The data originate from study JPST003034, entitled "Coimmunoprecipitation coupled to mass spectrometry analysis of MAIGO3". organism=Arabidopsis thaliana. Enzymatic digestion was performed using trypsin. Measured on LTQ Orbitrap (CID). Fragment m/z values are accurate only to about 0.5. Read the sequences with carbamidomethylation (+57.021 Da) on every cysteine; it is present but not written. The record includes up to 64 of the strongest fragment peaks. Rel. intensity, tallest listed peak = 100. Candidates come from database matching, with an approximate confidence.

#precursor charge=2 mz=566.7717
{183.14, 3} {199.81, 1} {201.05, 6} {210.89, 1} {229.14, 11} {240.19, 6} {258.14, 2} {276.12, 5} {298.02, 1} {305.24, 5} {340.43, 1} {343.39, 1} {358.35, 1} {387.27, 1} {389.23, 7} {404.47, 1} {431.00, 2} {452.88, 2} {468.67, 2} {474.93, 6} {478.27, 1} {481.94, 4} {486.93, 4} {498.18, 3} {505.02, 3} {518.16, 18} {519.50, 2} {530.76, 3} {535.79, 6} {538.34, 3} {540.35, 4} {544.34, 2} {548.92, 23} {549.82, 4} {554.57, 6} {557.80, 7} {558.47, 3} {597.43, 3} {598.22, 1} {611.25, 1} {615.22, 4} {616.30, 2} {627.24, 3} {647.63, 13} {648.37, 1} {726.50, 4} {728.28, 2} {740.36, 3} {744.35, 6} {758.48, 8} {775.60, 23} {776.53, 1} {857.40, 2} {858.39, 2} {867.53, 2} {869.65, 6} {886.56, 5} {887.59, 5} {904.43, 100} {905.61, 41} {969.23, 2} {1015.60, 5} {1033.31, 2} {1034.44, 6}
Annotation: 276.12 [y2+], 389.23 [y3+], 518.16 [y4+], 775.60 [y6+], 904.43 [y7+], 229.14 [b2+], 615.22 [b5+], 744.35 [b6+], 857.40 [b7+], 258.14 [y2-H2O+], 201.05 [a2+], 557.80 [parent-H2O++], 616.30 [b5+ isotope], 776.53 [y6+ isotope], 905.61 [y7+ isotope]
Top candidate: VEEQEEIEK [0.99]
Molecular formula: C47H77N11O21
Calculated monoisotopic mass: 1131.5295 Da
Bonds covered: 5 of 8
Measured neutral mass: 1131.529 Da
Order taken from the database: V1-E2, Q4-E5, E8-K9